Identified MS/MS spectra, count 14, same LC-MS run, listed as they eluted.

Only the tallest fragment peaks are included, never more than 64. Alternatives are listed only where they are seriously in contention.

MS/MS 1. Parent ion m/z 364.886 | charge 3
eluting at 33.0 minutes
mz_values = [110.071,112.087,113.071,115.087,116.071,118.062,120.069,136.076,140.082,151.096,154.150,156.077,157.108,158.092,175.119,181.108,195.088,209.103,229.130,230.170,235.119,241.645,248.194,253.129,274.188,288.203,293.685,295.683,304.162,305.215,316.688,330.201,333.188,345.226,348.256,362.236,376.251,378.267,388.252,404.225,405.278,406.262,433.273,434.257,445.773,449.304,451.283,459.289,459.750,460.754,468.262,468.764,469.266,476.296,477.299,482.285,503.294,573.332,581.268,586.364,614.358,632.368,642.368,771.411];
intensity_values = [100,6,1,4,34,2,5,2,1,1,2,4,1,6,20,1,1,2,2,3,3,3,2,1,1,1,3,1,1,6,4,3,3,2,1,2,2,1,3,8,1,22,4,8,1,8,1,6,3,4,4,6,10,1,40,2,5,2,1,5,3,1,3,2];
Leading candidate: [TMTpro]-ERVASAR
Posterior probability: 99%
Modifications: a TMTpro tag on the N-terminus
Calculated monoisotopic mass: 1091.6372 Da
Bonds covered: 5 of 6
Peak labels: 112.087 immonium R-NH3, 157.108 y1-H2O, 158.092 y1-NH3, 175.119 y1, 229.130 y2-NH3, 295.683 b2++, 305.215 tag ion, 330.201 y6++, 333.188 y3, 404.225 y4, 406.262 a1, 434.257 b1, 503.294 y5, 573.332 b2-NH3, 642.368 y6-NH3

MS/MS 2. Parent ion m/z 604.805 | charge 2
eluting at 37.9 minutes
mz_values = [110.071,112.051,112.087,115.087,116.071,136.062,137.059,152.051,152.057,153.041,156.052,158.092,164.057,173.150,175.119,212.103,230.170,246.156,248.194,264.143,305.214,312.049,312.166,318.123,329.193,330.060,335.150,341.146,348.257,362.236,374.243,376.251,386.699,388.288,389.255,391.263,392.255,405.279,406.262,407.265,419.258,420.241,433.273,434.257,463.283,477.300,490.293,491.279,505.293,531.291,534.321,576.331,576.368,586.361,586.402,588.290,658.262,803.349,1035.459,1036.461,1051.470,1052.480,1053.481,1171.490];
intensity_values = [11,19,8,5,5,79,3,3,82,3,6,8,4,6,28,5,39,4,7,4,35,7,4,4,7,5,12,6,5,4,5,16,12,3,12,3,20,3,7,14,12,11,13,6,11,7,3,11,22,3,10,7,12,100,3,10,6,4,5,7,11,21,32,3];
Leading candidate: [TMTpro]-TGAPNEC[Carbamidomethyl]R
Posterior probability: 90%
Modifications: a TMTpro tag on the N-terminus and carbamidomethylation on C7
Calculated monoisotopic mass: 1207.5940 Da
Bonds covered: 5 of 7
Peak labels: 112.087 immonium R-NH3, 158.092 y1-NH3, 175.119 y1, 305.214 tag ion, 318.123 y2-NH3, 335.150 y2, 406.262 b1, 463.283 b2, 534.321 b3, 658.262 y5-NH3, 803.349 y7

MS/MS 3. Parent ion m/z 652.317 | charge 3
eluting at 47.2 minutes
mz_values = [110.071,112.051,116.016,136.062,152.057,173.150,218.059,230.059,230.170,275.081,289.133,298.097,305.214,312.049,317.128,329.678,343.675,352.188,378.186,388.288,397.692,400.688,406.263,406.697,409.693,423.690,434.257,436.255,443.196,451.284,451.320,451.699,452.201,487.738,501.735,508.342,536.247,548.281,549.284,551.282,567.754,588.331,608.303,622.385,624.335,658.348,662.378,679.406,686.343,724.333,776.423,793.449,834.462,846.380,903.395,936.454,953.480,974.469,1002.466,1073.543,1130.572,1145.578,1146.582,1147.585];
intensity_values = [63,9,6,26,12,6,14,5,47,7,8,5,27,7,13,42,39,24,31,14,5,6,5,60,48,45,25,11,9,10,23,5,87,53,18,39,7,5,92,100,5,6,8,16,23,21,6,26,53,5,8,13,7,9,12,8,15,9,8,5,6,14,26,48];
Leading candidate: [TMTpro]-EDHC[Carbamidomethyl]GVC[Carbamidomethyl]NGNGK[TMTpro]
Posterior probability: 99%
Modifications: a TMTpro tag on the N-terminus, carbamidomethylation on C4, carbamidomethylation on C7 and a TMTpro tag on K12
Calculated monoisotopic mass: 1953.9282 Da
Bonds covered: 11 of 11
Peak labels: 110.071 immonium H, 218.059 internal-C[Carbamidomethyl]G, 275.081 internal-C[Carbamidomethyl]N, 298.097 internal-HC[Carbamidomethyl], 305.214 tag ion, 317.128 internal-C[Carbamidomethyl]GV, 343.675 b3++, 406.263 a1, 423.690 b4++, 434.257 b1, 443.196 b5-H2O++, 451.320 y1, 452.201 b5++, 501.735 b6++, 508.342 y2, 549.284 b2, 622.385 y3, 658.348 a3, 662.378 y4-NH3, 679.406 y4, 686.343 b3, 776.423 y5-NH3, 793.449 y5, 846.380 b4, 903.395 b5, 936.454 y6-NH3, 953.480 y6, 974.469 a6, 1002.466 b6

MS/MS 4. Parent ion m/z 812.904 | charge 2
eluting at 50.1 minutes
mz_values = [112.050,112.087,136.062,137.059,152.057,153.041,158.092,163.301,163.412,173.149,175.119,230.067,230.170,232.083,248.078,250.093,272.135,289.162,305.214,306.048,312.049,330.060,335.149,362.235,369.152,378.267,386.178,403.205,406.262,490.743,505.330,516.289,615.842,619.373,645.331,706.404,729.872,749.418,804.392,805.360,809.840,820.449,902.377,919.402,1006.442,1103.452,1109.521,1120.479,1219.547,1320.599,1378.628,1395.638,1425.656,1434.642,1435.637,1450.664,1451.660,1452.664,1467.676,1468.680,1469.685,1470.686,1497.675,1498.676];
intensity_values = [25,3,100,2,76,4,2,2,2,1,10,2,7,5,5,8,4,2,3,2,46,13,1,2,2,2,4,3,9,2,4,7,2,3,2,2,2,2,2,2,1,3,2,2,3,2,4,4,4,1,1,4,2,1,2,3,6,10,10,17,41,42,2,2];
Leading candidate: [TMTpro]-TVNSNC[Carbamidomethyl]EINNR
Posterior probability: 99%
Modifications: a TMTpro tag on the N-terminus and carbamidomethylation on C6
Calculated monoisotopic mass: 1623.7960 Da
Bonds covered: 10 of 10
Peak labels: 112.087 immonium R-NH3, 158.092 y1-NH3, 175.119 y1, 272.135 y2-NH3, 289.162 y2, 305.214 tag ion, 378.267 a1, 386.178 y3-NH3, 403.205 y3, 406.262 b1, 505.330 b2, 516.289 y4, 619.373 b3, 645.331 y5, 706.404 b4, 804.392 precursor-NH3++, 805.360 y6, 820.449 b5, 902.377 y7-NH3, 919.402 y7, 1006.442 y8, 1103.452 y9-NH3, 1109.521 b7, 1120.479 y9, 1219.547 y10

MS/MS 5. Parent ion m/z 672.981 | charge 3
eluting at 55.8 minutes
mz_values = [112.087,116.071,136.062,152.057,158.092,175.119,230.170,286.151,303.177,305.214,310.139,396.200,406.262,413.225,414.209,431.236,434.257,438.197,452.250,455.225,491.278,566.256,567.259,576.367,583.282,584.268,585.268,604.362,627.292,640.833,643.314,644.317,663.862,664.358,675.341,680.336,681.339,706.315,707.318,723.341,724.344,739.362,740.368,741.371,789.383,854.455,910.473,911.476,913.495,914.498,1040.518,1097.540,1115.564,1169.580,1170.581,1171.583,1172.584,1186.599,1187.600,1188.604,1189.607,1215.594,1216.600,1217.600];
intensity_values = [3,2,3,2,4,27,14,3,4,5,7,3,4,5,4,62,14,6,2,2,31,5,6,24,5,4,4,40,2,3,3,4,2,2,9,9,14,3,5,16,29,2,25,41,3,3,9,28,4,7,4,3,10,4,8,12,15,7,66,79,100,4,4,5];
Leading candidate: [TMTpro]-M[Oxidation]TGESEC[Carbamidomethyl]LNPSTQSR
Posterior probability: 85%
Other candidates: [TMTpro]-M[Oxidation]TGESEC[Carbamidomethyl]LNPSTSQR - 5%
The order of two neighbouring residues is in doubt.
Modifications: a TMTpro tag on the N-terminus, oxidation on M1 and carbamidomethylation on C7
Calculated monoisotopic mass: 2015.9213 Da
Bonds covered: 5 of 14
Peak labels for the first candidate: 112.087 immonium R-NH3, 158.092 y1-NH3, 175.119 y1, 305.214 tag ion, 452.250 b1, 675.341 y6, 739.362 b4, 789.383 y7
Probably co-isolated: [TMTpro]-EGIPPDQQR [z=2] - 303.177 y2, 431.236 y3, 491.278 b2, 604.362 b3, 643.314 y5, 740.368 y6, 910.473 y8, 913.495 b6

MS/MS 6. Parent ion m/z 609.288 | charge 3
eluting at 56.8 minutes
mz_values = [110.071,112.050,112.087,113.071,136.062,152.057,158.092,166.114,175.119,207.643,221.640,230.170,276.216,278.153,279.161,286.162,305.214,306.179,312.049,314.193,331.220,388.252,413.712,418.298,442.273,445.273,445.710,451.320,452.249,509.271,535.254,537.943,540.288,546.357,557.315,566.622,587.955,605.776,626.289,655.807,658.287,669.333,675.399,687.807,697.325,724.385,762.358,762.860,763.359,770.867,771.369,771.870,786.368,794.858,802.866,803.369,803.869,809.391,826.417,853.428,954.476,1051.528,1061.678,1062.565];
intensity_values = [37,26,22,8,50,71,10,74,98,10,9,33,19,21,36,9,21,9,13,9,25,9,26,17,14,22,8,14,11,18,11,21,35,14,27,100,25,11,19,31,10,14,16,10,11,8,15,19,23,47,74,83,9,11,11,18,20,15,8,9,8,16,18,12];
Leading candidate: [TMTpro]-M[Oxidation]GPSGGEGM[Oxidation]EPERR
Posterior probability: 90%
Modifications: a TMTpro tag on the N-terminus, oxidation on M1 and oxidation on M9
Calculated monoisotopic mass: 1824.8419 Da
Bonds covered: 6 of 13
Peak labels: 112.087 immonium R-NH3, 158.092 y1-NH3, 166.114 y2++, 175.119 y1, 279.161 y4++, 305.214 tag ion, 314.193 y2-NH3, 331.220 y2, 413.712 y7-CH4SO++, 445.273 b2-CH4SO, 445.710 y7++, 452.249 b1, 509.271 b2, 540.288 y4-NH3, 557.315 y4, 587.955 precursor-CH4SO+++, 655.807 y13-CH4SO++, 669.333 y5-NH3, 687.807 y13++, 826.417 y7-CH4SO

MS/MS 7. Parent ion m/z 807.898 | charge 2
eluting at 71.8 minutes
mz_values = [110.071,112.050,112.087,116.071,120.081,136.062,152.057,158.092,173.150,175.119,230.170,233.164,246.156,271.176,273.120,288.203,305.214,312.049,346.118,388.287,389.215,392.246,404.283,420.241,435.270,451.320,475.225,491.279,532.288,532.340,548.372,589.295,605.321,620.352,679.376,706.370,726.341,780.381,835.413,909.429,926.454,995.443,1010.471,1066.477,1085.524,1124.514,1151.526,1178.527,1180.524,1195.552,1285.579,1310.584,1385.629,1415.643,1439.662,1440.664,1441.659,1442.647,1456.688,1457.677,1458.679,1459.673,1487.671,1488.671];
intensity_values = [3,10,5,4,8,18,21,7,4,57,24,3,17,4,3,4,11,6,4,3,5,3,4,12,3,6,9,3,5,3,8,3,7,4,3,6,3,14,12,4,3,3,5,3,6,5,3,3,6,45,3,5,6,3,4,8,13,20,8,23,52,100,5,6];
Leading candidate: [TMTpro]-DANTEC[Carbamidomethyl]ANFIR
Posterior probability: 99%
Modifications: a TMTpro tag on the N-terminus and carbamidomethylation on C6
Calculated monoisotopic mass: 1613.7792 Da
Bonds covered: 10 of 10
Peak labels: 112.087 immonium R-NH3, 120.081 immonium F, 158.092 y1-NH3, 175.119 y1, 271.176 y2-NH3, 288.203 y2, 305.214 tag ion, 346.118 internal-C[Carbamidomethyl]AN, 392.246 a1, 420.241 b1, 435.270 y3, 491.279 b2, 532.288 y4-NH3, 605.321 b3, 620.352 y5, 706.370 b4, 780.381 y6, 835.413 b5, 909.429 y7, 995.443 b6, 1010.471 y8, 1066.477 b7, 1124.514 y9, 1178.527 y10-NH3, 1180.524 b8, 1195.552 y10, 1440.664 b10, 1441.659 b10 isotope

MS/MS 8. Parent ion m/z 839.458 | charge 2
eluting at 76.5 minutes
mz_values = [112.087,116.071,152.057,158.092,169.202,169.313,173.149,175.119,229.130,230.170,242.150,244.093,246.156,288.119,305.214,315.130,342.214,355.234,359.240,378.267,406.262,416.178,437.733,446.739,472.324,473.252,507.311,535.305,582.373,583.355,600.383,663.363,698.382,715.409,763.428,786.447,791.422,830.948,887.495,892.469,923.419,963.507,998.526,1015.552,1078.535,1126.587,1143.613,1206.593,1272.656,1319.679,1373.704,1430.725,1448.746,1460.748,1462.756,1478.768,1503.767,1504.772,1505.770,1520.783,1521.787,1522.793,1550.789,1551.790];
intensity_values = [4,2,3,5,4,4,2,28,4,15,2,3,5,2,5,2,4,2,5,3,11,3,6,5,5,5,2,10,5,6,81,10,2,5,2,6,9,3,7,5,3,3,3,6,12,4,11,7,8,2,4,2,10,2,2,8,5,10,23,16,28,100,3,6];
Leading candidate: [TMTpro]-TEQQTADQLLAR
Posterior probability: 99%
Modifications: a TMTpro tag on the N-terminus
Calculated monoisotopic mass: 1676.9018 Da
Bonds covered: 11 of 11
Peak labels: 112.087 immonium R-NH3, 158.092 y1-NH3, 175.119 y1, 229.130 y2-NH3, 242.150 internal-QL, 244.093 internal-DQ, 246.156 y2, 288.119 internal-TAD, 305.214 tag ion, 315.130 internal-ADQ, 342.214 y3-NH3, 355.234 internal-QLL, 359.240 y3, 378.267 a1, 406.262 b1, 416.178 internal-QTAD, 472.324 y4, 507.311 a2, 535.305 b2, 583.355 y5-NH3, 600.383 y5, 663.363 b3, 698.382 y6-NH3, 715.409 y6, 763.428 a4, 786.447 y7, 791.422 b4, 830.948 precursor-NH3++, 887.495 y8, 892.469 b5, 963.507 b6, 998.526 y9-NH3, 1015.552 y9, 1078.535 b7, 1126.587 y10-NH3, 1143.613 y10, 1206.593 b8, 1272.656 y11, 1319.679 b9

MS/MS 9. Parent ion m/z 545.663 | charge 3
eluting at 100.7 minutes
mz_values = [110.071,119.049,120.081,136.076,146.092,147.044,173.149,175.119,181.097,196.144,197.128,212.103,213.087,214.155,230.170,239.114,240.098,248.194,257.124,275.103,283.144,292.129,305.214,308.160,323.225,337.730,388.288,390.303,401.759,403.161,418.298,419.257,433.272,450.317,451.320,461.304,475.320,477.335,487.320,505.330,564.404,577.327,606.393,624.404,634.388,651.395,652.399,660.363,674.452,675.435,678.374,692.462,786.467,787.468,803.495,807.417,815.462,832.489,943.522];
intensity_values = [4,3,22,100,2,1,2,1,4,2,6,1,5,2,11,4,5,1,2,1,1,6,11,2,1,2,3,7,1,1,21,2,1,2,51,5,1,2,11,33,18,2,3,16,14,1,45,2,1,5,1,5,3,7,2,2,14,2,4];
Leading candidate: [TMTpro]-ISFYQQIK[TMTpro]
Posterior probability: 99%
Modifications: a TMTpro tag on the N-terminus and a TMTpro tag on K8
Calculated monoisotopic mass: 1633.9689 Da
Bonds covered: 7 of 7
Peak labels: 120.081 immonium F, 136.076 immonium Y, 257.124 internal-QQ, 292.129 internal-YQ, 305.214 tag ion, 390.303 a1, 418.298 b1, 451.320 y1, 477.335 a2, 487.320 b2-H2O, 505.330 b2, 564.404 y2, 624.404 a3, 634.388 b3-H2O, 652.399 b3, 674.452 y3-H2O, 675.435 y3-NH3, 692.462 y3, 787.468 a4, 803.495 y4-NH3, 815.462 b4, 943.522 b5

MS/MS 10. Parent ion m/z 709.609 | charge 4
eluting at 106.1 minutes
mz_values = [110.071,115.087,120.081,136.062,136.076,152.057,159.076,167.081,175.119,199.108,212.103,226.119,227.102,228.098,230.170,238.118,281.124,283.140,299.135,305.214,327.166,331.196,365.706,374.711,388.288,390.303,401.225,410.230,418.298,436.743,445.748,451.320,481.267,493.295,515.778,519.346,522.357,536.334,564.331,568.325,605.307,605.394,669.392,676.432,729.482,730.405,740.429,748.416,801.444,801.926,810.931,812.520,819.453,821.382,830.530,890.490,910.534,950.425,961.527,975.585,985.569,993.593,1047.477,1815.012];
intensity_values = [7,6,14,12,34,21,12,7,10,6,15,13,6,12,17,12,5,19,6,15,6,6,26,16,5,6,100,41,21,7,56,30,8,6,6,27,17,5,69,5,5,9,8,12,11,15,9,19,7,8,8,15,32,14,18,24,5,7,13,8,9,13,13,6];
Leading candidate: [TMTpro]-WSTLREEVDLSPAPESEVEAMR
Posterior probability: 90%
Modifications: a TMTpro tag on the N-terminus
Calculated monoisotopic mass: 2834.4081 Da
Bonds covered: 6 of 21
Peak labels: 175.119 y1, 305.214 tag ion, 605.307 y5, 801.926 b11-H2O++, 810.931 b11++, 821.382 y7, 950.425 y8, 1047.477 y9

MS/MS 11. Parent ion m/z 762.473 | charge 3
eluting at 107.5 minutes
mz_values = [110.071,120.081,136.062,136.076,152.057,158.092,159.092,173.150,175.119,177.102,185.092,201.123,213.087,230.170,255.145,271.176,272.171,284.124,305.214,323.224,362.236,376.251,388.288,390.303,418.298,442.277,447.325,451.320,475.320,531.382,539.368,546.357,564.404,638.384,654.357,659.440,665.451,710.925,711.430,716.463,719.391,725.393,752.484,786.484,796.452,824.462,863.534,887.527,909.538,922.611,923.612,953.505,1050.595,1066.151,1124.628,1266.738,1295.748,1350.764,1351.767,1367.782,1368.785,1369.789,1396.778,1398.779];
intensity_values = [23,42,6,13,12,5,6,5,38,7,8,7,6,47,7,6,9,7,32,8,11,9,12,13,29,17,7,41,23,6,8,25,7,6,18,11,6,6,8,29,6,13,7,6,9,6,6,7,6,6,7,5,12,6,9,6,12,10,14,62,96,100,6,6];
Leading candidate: [TMTpro]-IIK[TMTpro]NPMDLSTIK[TMTpro]
Posterior probability: 90%
Modifications: a TMTpro tag on the N-terminus, a TMTpro tag on K3 and a TMTpro tag on K12
Calculated monoisotopic mass: 2284.4010 Da
Bonds covered: 8 of 11
Peak labels: 305.214 tag ion, 390.303 a1, 418.298 b1, 451.320 y1, 531.382 b2, 539.368 b4++, 564.404 y2, 665.451 y3, 710.925 b7++, 711.430 b7++ isotope, 752.484 y4, 909.538 b11-NH3++
Probably co-isolated: [TMTpro]-GIYTGLSAGLLR [z=2] - 175.119 y1, 475.320 b2, 638.384 b3, 786.484 y8, 796.452 b5, 887.527 y9, 1050.595 y10, 1124.628 b9

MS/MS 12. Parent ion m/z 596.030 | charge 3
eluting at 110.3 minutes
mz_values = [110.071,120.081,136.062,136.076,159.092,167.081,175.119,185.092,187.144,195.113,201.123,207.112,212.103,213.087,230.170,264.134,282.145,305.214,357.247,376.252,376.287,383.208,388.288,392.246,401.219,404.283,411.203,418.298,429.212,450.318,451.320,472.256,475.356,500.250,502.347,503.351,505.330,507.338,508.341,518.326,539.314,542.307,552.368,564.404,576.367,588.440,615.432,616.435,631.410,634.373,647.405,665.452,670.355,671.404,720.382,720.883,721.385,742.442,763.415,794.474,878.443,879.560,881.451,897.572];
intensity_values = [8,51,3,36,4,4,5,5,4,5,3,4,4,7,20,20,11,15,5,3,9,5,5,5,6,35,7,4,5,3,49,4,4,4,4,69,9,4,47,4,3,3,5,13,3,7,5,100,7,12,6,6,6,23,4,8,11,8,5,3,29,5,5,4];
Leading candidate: [TMTpro]-VVIPPSFAYGK[TMTpro]
Posterior probability: 99%
Modifications: a TMTpro tag on the N-terminus and a TMTpro tag on K11
Calculated monoisotopic mass: 1785.0686 Da
Bonds covered: 8 of 10
Peak labels: 120.081 immonium F, 136.076 immonium Y, 167.081 internal-PS-H2O, 185.092 internal-PS, 195.113 internal-PP, 264.134 internal-PPS-H2O, 282.145 internal-PPS, 305.214 tag ion, 376.287 a1, 404.283 b1, 429.212 internal-PPSF, 451.320 y1, 475.356 a2, 500.250 internal-PPSFA, 503.351 b2, 508.341 y2, 588.440 a3, 616.435 b3, 671.404 y3, 742.442 y4, 879.560 b6-H2O, 897.572 b6
Probably co-isolated: [TMTpro]-SLEEDLETLK[TMTpro] [z=3] - 505.330 b2, 564.404 y2, 634.373 b3, 665.452 y3, 763.415 b4, 878.443 b5

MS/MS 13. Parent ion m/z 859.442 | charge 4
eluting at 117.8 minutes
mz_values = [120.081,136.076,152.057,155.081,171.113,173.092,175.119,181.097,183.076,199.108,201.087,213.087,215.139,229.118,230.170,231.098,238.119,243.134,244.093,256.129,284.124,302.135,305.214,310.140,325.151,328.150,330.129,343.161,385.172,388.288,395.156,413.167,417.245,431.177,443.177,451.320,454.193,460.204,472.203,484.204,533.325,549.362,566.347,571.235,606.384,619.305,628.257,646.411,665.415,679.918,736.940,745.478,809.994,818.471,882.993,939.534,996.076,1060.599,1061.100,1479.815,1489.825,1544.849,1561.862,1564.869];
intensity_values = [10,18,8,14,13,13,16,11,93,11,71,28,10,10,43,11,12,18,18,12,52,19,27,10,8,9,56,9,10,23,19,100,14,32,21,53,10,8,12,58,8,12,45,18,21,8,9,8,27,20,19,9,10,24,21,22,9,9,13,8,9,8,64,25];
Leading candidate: [Acetyl]-SAETASGPTEDQVEILEYNFNK[TMTpro]VDK[TMTpro]
Posterior probability: 99%
Modifications: acetylation on the N-terminus, a TMTpro tag on K22 and a TMTpro tag on K25
Calculated monoisotopic mass: 3433.7386 Da
Bonds covered: 15 of 24
Peak labels: 120.081 immonium F, 136.076 immonium Y, 155.081 internal-GP, 171.113 internal-PT-CO, 173.092 a2, 181.097 internal-PT-H2O, 183.076 b2-H2O, 199.108 internal-PT, 201.087 b2, 213.087 internal-ET-H2O, 215.139 internal-EI-CO, 229.118 internal-VE, 231.098 internal-ET, 238.119 internal-GPT-H2O, 243.134 internal-EI, 244.093 internal-DQ, 256.129 internal-GPT, 302.135 a3, 305.214 tag ion, 310.140 internal-PTE-H2O, 328.150 internal-PTE, 330.129 b3, 343.161 internal-DQV, 385.172 internal-GPTE, 413.167 b4-H2O, 431.177 b4, 443.177 internal-PTED, 451.320 y1, 472.203 internal-EDQV, 484.204 b5-H2O, 549.362 y4++, 566.347 y2, 571.235 b6-H2O, 606.384 y5++, 628.257 b7-H2O, 665.415 y3, 679.918 y6++, 736.940 y7++, 818.471 y8++, 882.993 y9++, 939.534 y10++, 996.076 y11++, 1060.599 y12++, 1061.100 y12++ isotope

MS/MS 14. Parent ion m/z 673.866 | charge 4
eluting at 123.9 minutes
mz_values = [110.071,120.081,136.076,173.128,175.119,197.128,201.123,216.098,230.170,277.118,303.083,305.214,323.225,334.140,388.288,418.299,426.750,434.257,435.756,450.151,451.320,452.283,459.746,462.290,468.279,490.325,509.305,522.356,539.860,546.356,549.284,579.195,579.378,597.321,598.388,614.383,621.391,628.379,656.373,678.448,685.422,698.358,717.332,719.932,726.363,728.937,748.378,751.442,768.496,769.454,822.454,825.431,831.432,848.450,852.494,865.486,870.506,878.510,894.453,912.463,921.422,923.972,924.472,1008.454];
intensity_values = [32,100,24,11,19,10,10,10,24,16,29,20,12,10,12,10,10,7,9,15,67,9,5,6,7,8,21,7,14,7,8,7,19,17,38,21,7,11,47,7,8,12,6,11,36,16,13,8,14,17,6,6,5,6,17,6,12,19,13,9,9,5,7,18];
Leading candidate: [TMTpro]-FGFLTVTNLGVENMNHYK[TMTpro]
Posterior probability: 99%
Modifications: a TMTpro tag on the N-terminus and a TMTpro tag on K18
Calculated monoisotopic mass: 2691.4340 Da
Bonds covered: 10 of 17
Peak labels: 110.071 immonium H, 120.081 immonium F, 136.076 immonium Y, 173.128 internal-TV-CO, 201.123 internal-TV, 216.098 internal-TN, 305.214 tag ion, 451.320 y1, 452.283 b1, 509.305 b2, 614.383 y2, 628.379 a3, 656.373 b3, 698.358 y9++, 751.442 y3, 769.454 b4, 852.494 b5-H2O, 865.486 y4, 870.506 b5

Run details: This one is from Homo sapiens. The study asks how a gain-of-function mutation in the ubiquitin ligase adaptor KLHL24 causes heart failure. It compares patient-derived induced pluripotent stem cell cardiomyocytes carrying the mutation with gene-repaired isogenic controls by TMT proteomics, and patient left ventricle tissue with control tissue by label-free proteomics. For digestion, trypsin was used. The instrument was Orbitrap Exploris 480, and the fragmentation method was HCD.